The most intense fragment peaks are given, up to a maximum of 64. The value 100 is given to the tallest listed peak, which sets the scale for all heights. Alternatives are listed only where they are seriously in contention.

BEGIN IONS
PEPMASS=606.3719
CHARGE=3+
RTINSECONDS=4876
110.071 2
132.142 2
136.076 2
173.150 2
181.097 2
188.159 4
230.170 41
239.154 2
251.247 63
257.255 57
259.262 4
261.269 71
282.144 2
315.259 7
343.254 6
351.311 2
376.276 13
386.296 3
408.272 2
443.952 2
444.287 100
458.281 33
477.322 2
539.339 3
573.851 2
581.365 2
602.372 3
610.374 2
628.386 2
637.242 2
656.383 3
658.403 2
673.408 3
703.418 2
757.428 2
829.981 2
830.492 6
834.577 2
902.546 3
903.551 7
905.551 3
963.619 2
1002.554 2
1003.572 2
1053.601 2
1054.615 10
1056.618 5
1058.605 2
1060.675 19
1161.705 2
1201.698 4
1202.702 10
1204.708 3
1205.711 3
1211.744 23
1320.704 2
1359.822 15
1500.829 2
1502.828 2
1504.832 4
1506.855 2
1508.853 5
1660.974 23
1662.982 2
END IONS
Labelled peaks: whole tag (230.170), a1 (315.259), b1 (343.254), y1 (376.276), b2 (458.281), y6++ (581.365), a4 (628.386), b4 (656.383), b5 (757.428), y3 (834.577), y4 (963.619), y5 (1060.675), y8 (1359.822)
Interpretation: [+229.1629]-LDPTTPETK[+229.1629]K[+229.1629]
Match confidence: 98%
Calculated monoisotopic mass: 1816.0914 Da
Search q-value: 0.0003
From protein: Elongation factor 1-gamma (MGAL_10B038562, A0A8B6FH66)
Protein's organism: Mytilus galloprovincialis
Order not shown by the fragments: P3-T4, T8-K9

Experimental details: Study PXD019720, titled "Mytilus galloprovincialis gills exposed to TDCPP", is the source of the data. Sample organism: Mytilus galloprovincialis. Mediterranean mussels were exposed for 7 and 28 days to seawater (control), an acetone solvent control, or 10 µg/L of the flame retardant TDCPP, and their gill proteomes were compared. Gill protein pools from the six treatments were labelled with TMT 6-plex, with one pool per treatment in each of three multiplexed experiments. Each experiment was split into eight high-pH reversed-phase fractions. Conditions of this sample: run type: fraction series; material: gills; mixed conditions: control, solvent control (acetone) and TDCPP 10 µg/L at 7 and 28 days; extract: high pH reversed-phase peptide fraction; fraction: fraction 5. The protease used was trypsin. Recorded on LTQ Orbitrap Elite.